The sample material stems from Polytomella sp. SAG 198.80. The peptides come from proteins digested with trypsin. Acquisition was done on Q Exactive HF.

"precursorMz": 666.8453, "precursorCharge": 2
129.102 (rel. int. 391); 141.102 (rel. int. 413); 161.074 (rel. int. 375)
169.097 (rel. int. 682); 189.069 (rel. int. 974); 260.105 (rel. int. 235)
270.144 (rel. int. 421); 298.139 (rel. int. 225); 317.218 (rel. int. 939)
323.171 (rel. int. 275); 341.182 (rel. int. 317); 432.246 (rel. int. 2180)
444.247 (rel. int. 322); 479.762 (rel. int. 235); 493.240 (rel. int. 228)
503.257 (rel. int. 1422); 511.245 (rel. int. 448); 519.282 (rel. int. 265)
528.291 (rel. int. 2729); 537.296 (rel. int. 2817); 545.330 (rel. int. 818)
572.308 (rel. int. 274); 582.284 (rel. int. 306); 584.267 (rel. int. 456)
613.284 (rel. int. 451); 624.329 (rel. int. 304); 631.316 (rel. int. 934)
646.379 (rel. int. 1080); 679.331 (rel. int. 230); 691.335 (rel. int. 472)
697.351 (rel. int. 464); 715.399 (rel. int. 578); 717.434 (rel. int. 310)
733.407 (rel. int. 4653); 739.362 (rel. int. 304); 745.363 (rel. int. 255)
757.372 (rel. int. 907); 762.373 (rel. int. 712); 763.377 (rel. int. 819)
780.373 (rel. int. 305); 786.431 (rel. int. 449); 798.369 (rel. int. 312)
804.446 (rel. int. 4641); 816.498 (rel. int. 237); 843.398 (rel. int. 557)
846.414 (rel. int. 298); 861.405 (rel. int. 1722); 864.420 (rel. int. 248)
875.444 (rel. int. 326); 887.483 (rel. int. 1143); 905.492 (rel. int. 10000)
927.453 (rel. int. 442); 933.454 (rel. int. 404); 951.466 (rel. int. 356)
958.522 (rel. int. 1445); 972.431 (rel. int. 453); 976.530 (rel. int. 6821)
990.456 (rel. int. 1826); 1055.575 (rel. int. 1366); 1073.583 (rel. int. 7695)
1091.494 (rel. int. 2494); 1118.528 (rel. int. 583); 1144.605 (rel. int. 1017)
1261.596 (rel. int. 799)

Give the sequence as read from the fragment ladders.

With m/z 666.8453 and charge 2+, the precursor has a neutral mass of 1331.676 Da.

y ions read from the C-terminal end; the starting point is water plus a proton (19.018):
y? 317.218: +298.200 = a stretch that the mass alone does not identify
y? 432.246: +115.028 = maybe D
y? 545.330: +113.084 = L/I
y? 646.379: +101.049 = T
y? 733.407: +87.028 = S
y? 804.446: +71.039 = A
y? 905.492: +101.046 = T
y? 976.530: +71.038 = A
y? 1073.583: +97.053 = P
Between the last y ion and the whole peptide (MH+): 259.10 = a gap that may be C(+57.02) + V, or M + Q (this step gives no order)

Series: b; read from: N-terminus; start: a proton (1.007):
b2 189.069: +188.062 = a gap that may be G + M, or S + T (this step gives no order)
b3 260.105: +71.036 = A

Partial sequence: <gap 188.062>APATASTL<gap 115.028><gap 298.200>. Each L may be isoleucine.

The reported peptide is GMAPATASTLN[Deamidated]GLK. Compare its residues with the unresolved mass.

GM accounts for the 188.062 gap (calc. 188.062).
N[Deamidated] accounts for the 115.028 gap (calc. 115.027).
GLK accounts for the 298.200 gap (calc. 298.200).
Peptide mass: 1331.676 Da (calculated).

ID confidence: confident
Interpreted peaks: 129.102 [y1-18], 141.102 [internal AP-28], 161.074 [a2], 169.097 [internal AP], 189.069 [b2], 260.105 [b3], 270.144 [internal PAT], 317.218 [y3], 341.182 [internal APAT], 432.246 [y4], 444.247 [y9-18^2], 479.762 [y10-18^2], 528.291 [y11-18^2], 537.296 [y11^2], 545.330 [y5], 646.379 [y6], 715.399 [y7-18], 733.407 [y7], 786.431 [y8-18], 804.446 [y8], 887.483 [y9-18], 905.492 [y9], 958.522 [y10-18], 976.530 [y10], 1055.575 [y11-18], 1073.583 [y11]